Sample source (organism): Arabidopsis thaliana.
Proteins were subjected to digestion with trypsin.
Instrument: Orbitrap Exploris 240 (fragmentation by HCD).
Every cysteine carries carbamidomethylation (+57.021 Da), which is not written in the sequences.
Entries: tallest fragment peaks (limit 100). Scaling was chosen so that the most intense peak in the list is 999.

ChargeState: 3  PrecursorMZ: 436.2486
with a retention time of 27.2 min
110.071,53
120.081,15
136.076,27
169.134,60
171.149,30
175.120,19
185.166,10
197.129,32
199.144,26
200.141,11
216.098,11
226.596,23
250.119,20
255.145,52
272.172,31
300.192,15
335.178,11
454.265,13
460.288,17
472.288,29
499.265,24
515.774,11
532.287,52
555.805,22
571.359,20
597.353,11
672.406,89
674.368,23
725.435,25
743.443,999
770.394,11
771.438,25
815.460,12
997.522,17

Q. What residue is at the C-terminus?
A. R (arginine).

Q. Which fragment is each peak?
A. 175.120: y1 | 272.172: y2 | 532.287: y4 | 335.178: y5^2 | 770.394: y6 | 997.522: y9 | 499.265: y9^2 | 555.805: y10^2 | 197.129: b2 | 255.145: y2-17 | 169.134: a2 | 110.071: immonium H | 136.076: immonium Y

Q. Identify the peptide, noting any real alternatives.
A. PVIGGLTHPYPR (almost certain)